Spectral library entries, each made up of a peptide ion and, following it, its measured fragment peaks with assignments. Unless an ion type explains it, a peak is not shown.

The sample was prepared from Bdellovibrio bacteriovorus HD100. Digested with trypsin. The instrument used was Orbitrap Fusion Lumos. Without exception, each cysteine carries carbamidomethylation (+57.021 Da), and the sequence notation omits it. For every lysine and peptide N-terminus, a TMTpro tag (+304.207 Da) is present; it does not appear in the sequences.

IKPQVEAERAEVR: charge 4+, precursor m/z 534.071
175.119 46 y1
274.187 100 y2
305.215 14 cleaved tag
315.688 16 y5++
390.304 5 a1
415.727 34 y7++
418.299 19 b1
425.804 64 b2++
474.266 16 y4
538.361 38 b4++
587.894 8 b5++
620.699 59 b11+++
642.339 30 y11++
752.456 6 b8++
813.419 14 y7-NH3
849.975 26 y12-NH3++
1041.532 9 y9-NH3
1169.590 5 y10-NH3
1266.651 24 y11-NH3
1283.670 14 y11
Match confidence: 99%